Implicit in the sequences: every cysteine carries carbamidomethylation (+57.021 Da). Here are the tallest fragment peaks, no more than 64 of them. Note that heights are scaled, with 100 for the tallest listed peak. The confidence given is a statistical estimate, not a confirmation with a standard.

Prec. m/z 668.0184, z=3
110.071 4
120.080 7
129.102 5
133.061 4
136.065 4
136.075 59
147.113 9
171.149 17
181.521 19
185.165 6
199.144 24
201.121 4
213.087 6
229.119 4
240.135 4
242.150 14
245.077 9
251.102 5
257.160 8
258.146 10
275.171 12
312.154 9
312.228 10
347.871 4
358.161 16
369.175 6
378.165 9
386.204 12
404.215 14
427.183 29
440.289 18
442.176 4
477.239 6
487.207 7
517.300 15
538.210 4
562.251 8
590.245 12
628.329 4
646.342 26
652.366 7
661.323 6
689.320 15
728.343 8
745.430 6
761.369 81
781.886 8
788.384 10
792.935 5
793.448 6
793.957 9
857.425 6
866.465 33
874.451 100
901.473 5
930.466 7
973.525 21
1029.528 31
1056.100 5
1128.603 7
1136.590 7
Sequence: VVLQPDVDYVIDELEQK, probability 99%
Chemical formula: C90H144N20O31
Precursor mass error: +1.4 ppm
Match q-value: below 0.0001
Source protein: Transmembrane protein (TGME49_240570, S8GQ73)
Location: 53-69
Taxon: Toxoplasma gondii
Measured neutral mass: 2001.033 Da
Peak labels: [(129.102, "y1-H2O"), (136.075, "imm. Y"), (147.113, "y1"), (171.149, "a2"), (199.144, "b2"), (213.087, "PD internal"), (229.119, "ID internal"), (242.150, "LQ internal"), (245.077, "DE internal"), (257.160, "y2-H2O"), (258.146, "y2-NH3"), (275.171, "y2"), (312.154, "PDV internal"), (312.228, "b3"), (358.161, "IDE internal"), (378.165, "VDY internal"), (386.204, "y3-H2O"), (404.215, "y3"), (427.183, "PDVD internal"), (440.289, "b4"), (477.239, "VDYV internal"), (487.207, "DELE internal"), (517.300, "y4"), (590.245, "PDVDY internal"), (628.329, "y5-H2O"), (646.342, "y5"), (652.366, "b6"), (689.320, "PDVDYV internal"), (761.369, "y6"), (781.886, "y13++"), (857.425, "y7-NH3"), (866.465, "b8"), (874.451, "y7"), (973.525, "y8"), (1029.528, "b9"), (1128.603, "b10"), (1136.590, "y9")]

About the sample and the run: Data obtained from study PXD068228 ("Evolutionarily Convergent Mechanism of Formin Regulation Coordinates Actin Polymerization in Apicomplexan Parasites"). This sample is of Toxoplasma gondii ME49 origin. Recorded for this sample: strain: ME49; extract: in-gel tryptic digest. enzyme=trypsin. What were the spectra measured on? Orbitrap Eclipse.